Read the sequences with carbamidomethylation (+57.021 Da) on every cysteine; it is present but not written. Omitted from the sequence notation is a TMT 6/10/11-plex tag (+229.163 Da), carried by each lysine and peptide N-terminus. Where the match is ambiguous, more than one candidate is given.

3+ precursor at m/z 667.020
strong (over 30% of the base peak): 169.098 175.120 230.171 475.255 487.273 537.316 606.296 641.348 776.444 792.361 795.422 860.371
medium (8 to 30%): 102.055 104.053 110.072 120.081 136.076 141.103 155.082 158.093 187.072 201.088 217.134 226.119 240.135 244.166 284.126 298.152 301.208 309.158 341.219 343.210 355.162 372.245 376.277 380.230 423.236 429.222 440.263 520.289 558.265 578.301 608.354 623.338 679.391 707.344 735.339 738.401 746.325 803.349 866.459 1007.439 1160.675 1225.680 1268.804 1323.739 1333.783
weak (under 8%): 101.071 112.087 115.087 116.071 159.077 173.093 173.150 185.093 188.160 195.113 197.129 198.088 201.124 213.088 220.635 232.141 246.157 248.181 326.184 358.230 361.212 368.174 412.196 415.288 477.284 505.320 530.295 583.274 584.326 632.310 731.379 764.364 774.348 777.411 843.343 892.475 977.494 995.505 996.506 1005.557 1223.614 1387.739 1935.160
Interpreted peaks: 175.120 [y1 +R] | 246.157 [y2 +A] | 343.210 [y3 +P] | 440.263 [y4 +P] | 220.635 [y4²⁺] | 537.316 [y5 +P] | 608.354 [y6 +A] | 679.391 [y7 +A] | 776.444 [y8 +P] | 301.208 [b1 +A] | 372.245 [b2 +A] | 487.273 [b3 +D] | 584.326 [b4 +P] | 641.348 [b5 +G] | 738.401 [b6 +P] | 795.422 [b7 +G] | 866.459 [b8 +A] | 995.505 [b9 +E] | 1223.614 [b11 +LD] | 158.093 [y1-NH3] | 326.184 [y3-NH3] | 423.236 [y4-NH3] | 520.289 [y5-NH3] | 623.338 [b5-H2O] | 777.411 [b7-H2O] | 977.494 [b9-H2O] | 141.103 [int PA-CO] | 155.082 [int PG] | 159.077 [int AD-CO] | 169.098 [int PA] | 173.093 [int AE-CO] | 185.093 [int DP-CO] | 187.072 [int AD] | 195.113 [int PP] | 201.088 [int AE] | 213.088 [int DP] | 226.119 [int PGA] | 240.135 [int PAA] | 284.126 [int ADP] | 309.158 [int PGPG] | 355.162 [int PGAE] | 583.274 [int PGAELD] | 102.055 [imm(E)] | 112.087 [imm(R-NH3)] | 230.171 [tag ion] | 996.506 [b9 iso1]
Likeliest peptide: AADPGPGAELDPAAPPPAR
Match confidence: near certain, 99%
Source protein: Protein phosphatase 1 regulatory subunit 12C (PPP1R12C, Q9BZL4) | Protein's organism: Homo sapiens | Precursor neutral mass: 1998.038 Da

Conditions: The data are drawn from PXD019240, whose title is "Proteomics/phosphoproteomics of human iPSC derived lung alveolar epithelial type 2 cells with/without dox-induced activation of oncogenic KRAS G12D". The sample comes from Homo sapiens. Conditions of this sample: strain: iPSC line with NKX2-1 GFP and SFTPC tdTomato reporters; material: iPSC-derived alveolar epithelial type 2 cells; genotype: doxycycline-inducible KRAS G12D in AAVS1; extract: whole proteome; tmt mix: doxycycline vs vehicle. Digest: trypsin. MS/MS acquired on Q Exactive HF-X. Fragment m/z values are singly charged equivalents where a charge could be assigned, and as recorded otherwise.